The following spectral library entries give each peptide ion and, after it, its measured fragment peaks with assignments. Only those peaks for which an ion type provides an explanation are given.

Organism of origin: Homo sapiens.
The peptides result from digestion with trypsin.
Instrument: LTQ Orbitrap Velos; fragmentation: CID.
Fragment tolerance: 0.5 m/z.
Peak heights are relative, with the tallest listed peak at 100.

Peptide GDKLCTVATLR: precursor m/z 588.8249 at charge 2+
283.0 14 b3-H2O
288.0 2 y2
301.0 7 b3
389.1 8 y3
390.0 1 y3+i
396.1 18 b4-H2O
414.1 42 b4
415.1 8 b4+i
460.1 17 y4
461.1 3 y4+i
502.7 52 y9(2+)
517.1 11 b5
518.1 2 b5+i
559.2 6 y5
579.7 100 precursor-H2O(2+)
618.1 4 b6
619.1 1 b6+i
660.2 13 y6
661.2 5 y6+i
699.2 3 b7-H2O
717.1 12 b7
718.2 4 b7+i
763.2 64 y7
764.2 27 y7+i
788.2 6 b8
789.2 2 b8+i
876.3 47 y8
889.2 3 b9
1002.2 3 b10
1003.3 2 b10+i
Posterior probability: 0.99